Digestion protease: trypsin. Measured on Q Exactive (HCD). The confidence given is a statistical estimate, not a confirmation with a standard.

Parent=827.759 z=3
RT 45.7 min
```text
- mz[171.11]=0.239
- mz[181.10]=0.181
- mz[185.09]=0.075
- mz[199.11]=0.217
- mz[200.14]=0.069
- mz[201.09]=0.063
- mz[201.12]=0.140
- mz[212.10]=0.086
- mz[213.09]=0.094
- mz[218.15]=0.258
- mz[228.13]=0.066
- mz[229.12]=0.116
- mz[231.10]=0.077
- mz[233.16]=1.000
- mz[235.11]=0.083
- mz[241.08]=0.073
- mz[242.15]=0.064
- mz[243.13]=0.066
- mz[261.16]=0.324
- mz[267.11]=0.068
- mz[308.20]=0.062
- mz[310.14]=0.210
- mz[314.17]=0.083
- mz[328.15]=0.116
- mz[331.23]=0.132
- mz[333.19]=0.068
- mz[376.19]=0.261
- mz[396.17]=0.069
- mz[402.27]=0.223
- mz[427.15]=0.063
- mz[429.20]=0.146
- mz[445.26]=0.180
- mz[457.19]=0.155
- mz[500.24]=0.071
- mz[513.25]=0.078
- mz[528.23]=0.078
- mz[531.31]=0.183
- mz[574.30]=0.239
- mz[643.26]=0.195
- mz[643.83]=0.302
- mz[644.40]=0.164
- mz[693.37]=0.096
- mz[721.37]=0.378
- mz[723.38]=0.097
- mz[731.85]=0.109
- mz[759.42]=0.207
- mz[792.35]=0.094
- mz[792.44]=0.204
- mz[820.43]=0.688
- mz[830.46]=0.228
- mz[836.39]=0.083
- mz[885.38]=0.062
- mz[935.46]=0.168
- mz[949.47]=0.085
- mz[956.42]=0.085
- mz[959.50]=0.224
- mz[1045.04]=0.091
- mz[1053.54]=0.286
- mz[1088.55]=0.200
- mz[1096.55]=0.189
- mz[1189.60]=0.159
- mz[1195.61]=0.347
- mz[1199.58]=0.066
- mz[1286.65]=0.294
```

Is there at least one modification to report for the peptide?
No.

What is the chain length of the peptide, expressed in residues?
The peptide has 22 residues.

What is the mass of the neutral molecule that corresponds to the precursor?
First m/z − 1.00728, then × 3: 2480.255 Da.

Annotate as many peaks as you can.
- 171.11: int PT-CO
- 181.10: int PT-H2O
- 185.09: int DP-CO
- 199.11: int PT
- 201.09: int EA
- 201.12: int LD-CO
- 213.09: int DP
- 229.12: int LD
- 231.10: int TE
- 233.16: a2
- 243.13: int IE
- 261.16: b2
- 267.11: int HE
- 308.20: int PPL
- 310.14: int DPP
- 328.15: int PTE
- 376.19: b3
- 402.27: y4
- 429.20: int EADI
- 445.26: int PPLH
- 457.19: int PTEE
- 513.25: int HEFV
- 528.23: int PTEEA
- 531.31: y5
- 574.30: int PPLHE
- 643.26: int PTEEAD
- 643.83: y12++
- 644.40: y6
- 721.37: int PPLHEF
- 723.38: int PLHEFV
- 759.42: y7
- 792.44: a7
- 820.43: b7
- 830.46: y8
- 949.47: b8
- 959.50: y9
- 1053.54: y19++
- 1088.55: y10
- 1096.55: b9
- 1189.60: y11
- 1195.61: b10
- 1286.65: y12

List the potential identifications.
FLDPPLHEFVPTEEADIEKLAA (confident)

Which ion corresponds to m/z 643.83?
What appears at m/z 643.83 is y12++, namely the last 12 residues (PTEEADIEKLAA), charge 2+.

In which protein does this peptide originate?
Pyruvate, phosphate dikinase (DWX94_07690, A0A174B155, Coprococcus eutactus), residues 621 to 642; it is shared, with other genes numbering 2.

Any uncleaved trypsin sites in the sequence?
n = 1; after K19.

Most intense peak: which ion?
At m/z 233.16 the ion is a2, which denotes the first 2 residues (FL), charge 1+, minus CO.